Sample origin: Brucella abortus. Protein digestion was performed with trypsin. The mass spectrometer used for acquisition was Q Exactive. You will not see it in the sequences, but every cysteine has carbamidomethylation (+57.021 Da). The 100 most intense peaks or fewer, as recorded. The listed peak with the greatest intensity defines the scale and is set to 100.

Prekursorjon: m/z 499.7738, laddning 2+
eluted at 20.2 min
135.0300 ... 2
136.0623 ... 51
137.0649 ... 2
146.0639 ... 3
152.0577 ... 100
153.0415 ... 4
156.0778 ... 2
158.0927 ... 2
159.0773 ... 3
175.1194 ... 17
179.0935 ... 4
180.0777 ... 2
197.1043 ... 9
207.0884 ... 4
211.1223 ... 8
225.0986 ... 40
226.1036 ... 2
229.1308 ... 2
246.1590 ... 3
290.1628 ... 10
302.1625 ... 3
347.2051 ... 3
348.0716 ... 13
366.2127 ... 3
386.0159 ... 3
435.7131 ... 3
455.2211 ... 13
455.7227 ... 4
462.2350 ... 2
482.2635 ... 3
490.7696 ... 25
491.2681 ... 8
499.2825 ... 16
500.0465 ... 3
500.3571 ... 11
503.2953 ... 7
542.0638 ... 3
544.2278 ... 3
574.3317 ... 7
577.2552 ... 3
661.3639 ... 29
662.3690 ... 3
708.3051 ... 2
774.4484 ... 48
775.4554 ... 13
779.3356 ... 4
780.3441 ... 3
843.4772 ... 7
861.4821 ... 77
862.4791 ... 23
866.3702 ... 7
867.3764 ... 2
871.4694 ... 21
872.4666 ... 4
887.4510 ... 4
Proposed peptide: HSLSASGLAR 99%
Molecular formula: C41H71N15O14; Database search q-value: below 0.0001; Taxon: Brucella abortus; Observed mass: 997.533 Da
Fragment matches: y9 (861.4821), y8 (774.4484), b2 (225.0986), y7 (661.3639), parent-H2O(2+) (490.7696), y9 13C (862.4791), y1 (175.1194), y8 13C (775.4554), a2 (197.1043), parent-H2O(2+) 13C (491.2681), y6 (574.3317), y9-H2O (843.4772), y5 (503.2953), b2-H2O (207.0884), y7 13C (662.3690), y2 (246.1590), internal SA (159.0773), y1-NH3 (158.0927), y2-NH3 (229.1308), b2 13C (226.1036)